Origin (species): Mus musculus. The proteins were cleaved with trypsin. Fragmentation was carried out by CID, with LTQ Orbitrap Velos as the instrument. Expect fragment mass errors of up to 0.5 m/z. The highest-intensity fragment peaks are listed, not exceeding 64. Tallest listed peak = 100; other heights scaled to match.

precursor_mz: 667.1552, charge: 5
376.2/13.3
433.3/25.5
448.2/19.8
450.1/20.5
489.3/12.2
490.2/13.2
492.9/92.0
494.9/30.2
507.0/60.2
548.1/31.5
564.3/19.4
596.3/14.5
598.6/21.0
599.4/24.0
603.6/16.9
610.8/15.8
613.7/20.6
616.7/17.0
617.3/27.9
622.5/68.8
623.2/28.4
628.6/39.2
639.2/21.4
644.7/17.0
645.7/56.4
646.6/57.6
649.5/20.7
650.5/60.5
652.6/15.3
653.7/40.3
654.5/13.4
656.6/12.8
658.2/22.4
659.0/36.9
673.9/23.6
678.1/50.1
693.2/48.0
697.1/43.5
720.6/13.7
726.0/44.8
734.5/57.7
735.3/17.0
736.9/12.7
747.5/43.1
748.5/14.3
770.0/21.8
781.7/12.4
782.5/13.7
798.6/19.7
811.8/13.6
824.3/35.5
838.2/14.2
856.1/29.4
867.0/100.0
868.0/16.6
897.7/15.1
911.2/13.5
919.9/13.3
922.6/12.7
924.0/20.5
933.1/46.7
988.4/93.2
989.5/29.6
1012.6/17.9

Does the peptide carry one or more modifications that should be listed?
Yes, it carries a TMT 6/10/11-plex tag on the N-terminus, a TMT 6/10/11-plex tag on K1, N-ethylmaleimide on C6 and a TMT 6/10/11-plex tag on K22.

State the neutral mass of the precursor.
It is 3330.740 Da, since (m/z − 1.00728) × 5 gives that value.

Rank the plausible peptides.
[+229.1629]-K[+229.1629]TETVC[+125.0477]TFQDGALVQHQQWDGK[+229.1629]
Probability: 99%

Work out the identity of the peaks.
376.2 y1 +K[+229.1629]; 433.3 y2 +G; 548.1 y3 +D; 734.5 y4 +W; 770.0 y11++; 798.6 y12++ +G; 856.1 y13++ +D; 919.9 y14++ +Q; 673.9 b7++; 747.5 b8++ +F; 897.7 b11++ +QDG; 933.1 b12++ +A; 824.3 b17+++; 867.0 b18+++ +Q